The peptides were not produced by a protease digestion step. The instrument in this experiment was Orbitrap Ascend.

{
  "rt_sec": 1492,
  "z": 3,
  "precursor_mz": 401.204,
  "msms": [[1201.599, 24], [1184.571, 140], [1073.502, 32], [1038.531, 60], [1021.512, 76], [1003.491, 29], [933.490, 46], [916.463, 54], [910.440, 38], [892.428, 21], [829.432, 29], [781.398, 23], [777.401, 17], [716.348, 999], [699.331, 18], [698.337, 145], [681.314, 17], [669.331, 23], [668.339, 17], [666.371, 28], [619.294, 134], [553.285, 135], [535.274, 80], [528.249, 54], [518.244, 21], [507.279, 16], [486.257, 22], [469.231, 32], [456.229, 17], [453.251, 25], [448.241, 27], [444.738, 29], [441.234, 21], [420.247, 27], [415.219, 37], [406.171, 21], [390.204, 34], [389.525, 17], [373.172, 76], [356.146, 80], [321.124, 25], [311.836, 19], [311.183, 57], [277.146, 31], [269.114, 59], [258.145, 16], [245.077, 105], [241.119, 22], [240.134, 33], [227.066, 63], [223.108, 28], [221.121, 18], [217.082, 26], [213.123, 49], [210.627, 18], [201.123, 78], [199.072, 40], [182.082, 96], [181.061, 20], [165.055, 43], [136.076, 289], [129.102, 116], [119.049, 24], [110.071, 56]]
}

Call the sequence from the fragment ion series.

A neutral mass of 1200.590 Da follows from the precursor at m/z 401.204 with charge 3+.

y series from the C-terminal end, starting value H2O + H+ (19.018):
y1 182.082: +163.064 = Y
y2 269.114: +87.032 = S
y3 406.171: +137.057 = H
y5 619.294: +213.123 = perhaps G + R, or N + V (order unknown)
y6 716.348: +97.054 = P
y7 829.432: +113.084 = L/I
y9 1073.502: +244.070 = perhaps D + E, or M(+15.99) + P (order unknown)
Taking the last y ion from MH+ leaves 128.10 = K

b ladder, starting at 1.007 for a proton, read from the N-terminus:
b2 258.145: +257.138 = perhaps E + K, or R + T (order unknown)
b3 373.172: +115.027 = D
b4 486.257: +113.085 = L/I
b(n) 933.490: +447.233 = unidentified residues
Last b ion to MH+ minus water: 250.10 = perhaps C + F, or S + Y (order unknown)

Joining the ladders at b 258.145 and y 1073.502: 129.04 = E

Sequence with mass gaps: KEDLP[213.123]HSY. Read L as L or I.

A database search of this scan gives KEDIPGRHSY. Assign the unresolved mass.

- GR: calculated 213.123, observed 213.123
Its calculated mass is 1200.589 Da, and the precursor gives 1200.590.

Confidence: near certain, 99%
Fragment matches:
y1	182.082
y2	269.114
y3	406.171
y5	619.294
y6	716.348
y7	829.432
y7(2+)	415.219
y9	1073.502
b2	258.145
b3	373.172
b4	486.257
b8	933.490
y6-18	698.337
y9-18(2+)	528.249
b2-18	240.134
b2-17	241.119
b3-17	356.146
b4-17	469.231
b7-17(2+)	390.204
b8-17	916.463
b9-17	1003.491
precursor	1201.599
ED-28 internal	217.082
ED-18 internal	227.066
ED internal	245.077
PGR internal	311.183
PGRH internal	448.241
PGRHS internal	535.274
immonium H	110.071
immonium Y	136.076